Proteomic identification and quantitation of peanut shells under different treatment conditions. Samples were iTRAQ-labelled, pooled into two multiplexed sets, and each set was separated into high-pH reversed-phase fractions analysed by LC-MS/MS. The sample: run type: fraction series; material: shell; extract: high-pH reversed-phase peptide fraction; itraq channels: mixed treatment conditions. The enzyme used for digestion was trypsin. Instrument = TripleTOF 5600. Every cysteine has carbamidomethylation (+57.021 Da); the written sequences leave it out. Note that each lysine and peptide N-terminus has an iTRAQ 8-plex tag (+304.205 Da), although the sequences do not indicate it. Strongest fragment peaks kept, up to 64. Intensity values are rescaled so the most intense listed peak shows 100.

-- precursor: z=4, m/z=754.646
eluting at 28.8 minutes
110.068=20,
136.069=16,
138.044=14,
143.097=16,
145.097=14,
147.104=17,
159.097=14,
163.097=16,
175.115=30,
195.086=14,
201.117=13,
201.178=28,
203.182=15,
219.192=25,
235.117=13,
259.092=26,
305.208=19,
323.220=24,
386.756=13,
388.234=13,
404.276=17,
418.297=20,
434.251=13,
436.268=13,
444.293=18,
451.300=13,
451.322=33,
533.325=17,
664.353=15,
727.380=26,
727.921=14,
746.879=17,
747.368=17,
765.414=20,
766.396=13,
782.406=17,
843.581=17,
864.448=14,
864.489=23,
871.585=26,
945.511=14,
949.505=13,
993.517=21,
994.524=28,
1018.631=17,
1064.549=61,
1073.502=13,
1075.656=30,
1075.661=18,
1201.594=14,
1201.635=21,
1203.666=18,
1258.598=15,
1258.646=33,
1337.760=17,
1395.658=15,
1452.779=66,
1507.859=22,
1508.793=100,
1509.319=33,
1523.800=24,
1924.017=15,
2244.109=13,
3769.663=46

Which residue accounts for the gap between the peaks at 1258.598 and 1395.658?
A residue mass of 137.059, that of histidine (H), matches the observed gap of 137.060.

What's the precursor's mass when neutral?
3014.555 Da, where the mass equals 4 times (m/z − 1.00728).

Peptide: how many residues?
Residue count: 24.

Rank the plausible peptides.
#1 RPLTVFGFDDAPHGHAEVTFENVR	0.99

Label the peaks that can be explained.
388.234 = y3; 664.353 = y5; 864.448 = y7; 993.517 = y8; 1064.549 = y9; 1201.594 = y10; 1258.598 = y11; 1395.658 = y12; 746.879 = y13++; 386.756 = b4++; 1018.631 = b6; 1075.656 = b7; 1337.760 = b9; 1452.779 = b10; 1523.800 = b11; 747.368 = y6-H2O

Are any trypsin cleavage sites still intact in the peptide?
Missed cleavages: none.

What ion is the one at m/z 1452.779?
The signal at m/z 1452.779 is annotated b10: the first 10 residues (RPLTVFGFDD), charge 1+.